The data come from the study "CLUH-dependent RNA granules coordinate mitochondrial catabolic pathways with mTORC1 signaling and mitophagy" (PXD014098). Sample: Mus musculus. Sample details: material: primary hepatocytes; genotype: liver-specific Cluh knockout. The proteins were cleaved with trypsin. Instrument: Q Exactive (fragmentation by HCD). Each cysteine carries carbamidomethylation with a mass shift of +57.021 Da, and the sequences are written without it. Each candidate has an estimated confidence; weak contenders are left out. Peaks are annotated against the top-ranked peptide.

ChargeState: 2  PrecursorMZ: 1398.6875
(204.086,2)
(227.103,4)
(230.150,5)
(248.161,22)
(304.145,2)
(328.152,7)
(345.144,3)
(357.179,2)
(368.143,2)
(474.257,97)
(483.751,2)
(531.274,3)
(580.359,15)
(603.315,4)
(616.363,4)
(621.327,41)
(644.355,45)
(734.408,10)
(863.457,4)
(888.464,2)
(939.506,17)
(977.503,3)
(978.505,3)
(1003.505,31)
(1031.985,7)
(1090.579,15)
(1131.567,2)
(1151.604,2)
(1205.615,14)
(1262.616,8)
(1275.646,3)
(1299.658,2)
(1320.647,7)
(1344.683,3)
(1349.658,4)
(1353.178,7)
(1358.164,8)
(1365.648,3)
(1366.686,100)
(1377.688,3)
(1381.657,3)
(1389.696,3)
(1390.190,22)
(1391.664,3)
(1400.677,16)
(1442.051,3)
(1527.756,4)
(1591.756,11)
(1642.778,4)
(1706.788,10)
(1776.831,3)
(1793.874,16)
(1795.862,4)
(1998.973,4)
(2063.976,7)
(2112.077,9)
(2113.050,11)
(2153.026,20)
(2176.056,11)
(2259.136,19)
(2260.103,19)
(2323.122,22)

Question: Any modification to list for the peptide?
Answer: Yes. Modification entry: oxidation on M1.

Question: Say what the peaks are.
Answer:
227.103	int PE
230.150	y2-H2O
248.161	y2
304.145	b2
328.152	int PET
357.179	int LNE
474.257	y4
531.274	b4
580.359	b5-CH4SO
603.315	y5-H2O
616.363	a5
621.327	y5
644.355	b5
734.408	y6
863.457	y7
888.464	b7
939.506	b8-CH4SO
977.503	y8
978.505	y8 isotope
1003.505	b8
1031.985	b17^2+
1090.579	y9
1131.567	b9
1205.615	y10
1262.616	b10
1299.658	b11-CH4SO
1320.647	y11
1366.686	precursor-CH4SO^2+
1389.696	precursor-H2O^2+
1390.190	precursor-NH3^2+
1591.756	b13
1706.788	b14
1776.831	y15-NH3
1793.874	y15
1998.973	b17-CH4SO
2153.026	y18
2176.056	b18
2323.122	b19

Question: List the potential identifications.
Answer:
1. M[Oxidation]RNIIPFDQMTIDDLNEIFPETK (confidence 99%)

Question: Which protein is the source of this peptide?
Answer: ATP synthase peripheral stalk subunit d, mitochondrial (Atp5pd, Q9DCX2), residues 122 to 144.

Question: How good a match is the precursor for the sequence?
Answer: The calculated m/z equals 1398.6828; accordingly, the error equals +3.4 ppm.

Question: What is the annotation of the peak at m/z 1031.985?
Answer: The peak at m/z 1031.985 belongs to b17^2+, i.e. the first 17 residues (MRNIIPFDQMTIDDLNE), charge 2+.